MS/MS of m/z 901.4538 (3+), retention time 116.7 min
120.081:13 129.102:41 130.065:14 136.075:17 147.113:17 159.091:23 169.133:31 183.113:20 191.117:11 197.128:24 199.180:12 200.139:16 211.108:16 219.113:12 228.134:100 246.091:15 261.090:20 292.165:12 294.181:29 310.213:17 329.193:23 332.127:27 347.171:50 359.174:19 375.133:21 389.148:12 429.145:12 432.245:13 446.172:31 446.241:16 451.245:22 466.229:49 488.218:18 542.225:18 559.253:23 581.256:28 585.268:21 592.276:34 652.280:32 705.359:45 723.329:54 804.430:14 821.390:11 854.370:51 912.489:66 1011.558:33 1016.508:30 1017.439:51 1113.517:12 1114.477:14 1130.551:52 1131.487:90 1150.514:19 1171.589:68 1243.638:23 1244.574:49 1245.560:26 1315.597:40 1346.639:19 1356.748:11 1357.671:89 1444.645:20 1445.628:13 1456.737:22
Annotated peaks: y1 at 147.113, y4 at 432.245, y5 at 592.276, y6 at 705.359, y7 at 804.430, y8 2+ at 451.245, y9 at 1016.508, y10 at 1130.551, y11 at 1243.638, b2 at 292.165, b3 2+ at 211.108, b6 at 821.390, b9 at 1150.514, b11 at 1346.639, y1-H2O at 129.102, y2-H2O at 200.139, y10-NH3 at 1113.517, internal PVL at 310.213, internal C[Carbamidomethyl]DV at 375.133, internal LC[Carbamidomethyl]D at 389.148, internal C[Carbamidomethyl]DVA at 446.172, internal PVLC[Carbamidomethyl]D at 585.268, immonium Y at 136.075, immonium W at 159.091
Peptide matches:
#1 YKEWVDQNSPVLLNDPVLC[Carbamidomethyl]DVAK (99%)
PTMs: carbamidomethylation on C19 | Chemical formula: C121H188N30O38S | Precursor error: -1.0 ppm | Cleavages seen: 14 of 22 | Observed mass: 2701.340 Da | Order taken from the database: Y1-K2, W4-D6, Q7-S9, P10-V11, D20-A22
Probably mixed in: LNMEAINYMAADGDFK/2 at m/z 901.90, with b2 at 228.134, y2 at 294.181, b3 at 359.174, y4 at 466.229, b4 at 488.218, b5 at 559.253, y5 at 581.256, y7 at 723.329, y8 at 854.370, y9 at 1017.439, y12 at 1315.597, y13 at 1444.645

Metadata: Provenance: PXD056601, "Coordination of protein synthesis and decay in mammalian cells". Species: Mus musculus. For digestion, trypsin was used. The measurements used Orbitrap Exploris 480 as the mass spectrometer and HCD for fragmentation.